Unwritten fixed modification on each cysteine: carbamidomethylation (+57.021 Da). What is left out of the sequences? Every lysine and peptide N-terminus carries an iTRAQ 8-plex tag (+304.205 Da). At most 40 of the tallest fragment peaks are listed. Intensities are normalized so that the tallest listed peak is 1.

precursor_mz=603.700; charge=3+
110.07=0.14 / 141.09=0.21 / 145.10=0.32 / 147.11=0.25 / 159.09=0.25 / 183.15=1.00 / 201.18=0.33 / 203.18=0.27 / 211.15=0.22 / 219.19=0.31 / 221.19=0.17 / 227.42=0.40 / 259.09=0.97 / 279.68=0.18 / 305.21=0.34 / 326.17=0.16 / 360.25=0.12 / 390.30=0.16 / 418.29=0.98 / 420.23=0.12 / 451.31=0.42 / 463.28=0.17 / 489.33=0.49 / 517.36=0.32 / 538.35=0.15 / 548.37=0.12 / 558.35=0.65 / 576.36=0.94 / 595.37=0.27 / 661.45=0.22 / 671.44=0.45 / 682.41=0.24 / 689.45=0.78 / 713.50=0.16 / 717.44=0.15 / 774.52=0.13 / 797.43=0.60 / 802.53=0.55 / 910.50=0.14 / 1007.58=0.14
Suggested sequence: IASLLPIN[+0.9840]SGSK
How sure: 0.99
Mods: deamidation on N8 | Chemical formula: C67[13C]14H141N19[15N]2O24 | Explained intensity: 55% | Bond coverage: 11 of 11 | Precursor neutral mass: 1808.078 Da | Order not shown by the fragments: none
Ion assignments:
- y1, 451.31
- y2, 538.35
- y3, 595.37
- y4, 682.41
- y5, 797.43
- y6, 910.50
- y7, 1007.58
- b1, 418.29
- b2, 489.33
- b3, 576.36
- b4, 689.45
- b5, 802.53
- b3-18, 558.35
- b4-18, 671.44
- a1, 390.30
- a3, 548.37
- a4, 661.45
- whole tag, 305.21

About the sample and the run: The sample analysed here came from Capra hircus. Recorded for this sample: strain: Anhui white goat; material: ovary; itraq mix: prepubertal and pubertal ovaries. Protein cleavage by trypsin. Data were collected on Q Exactive HF.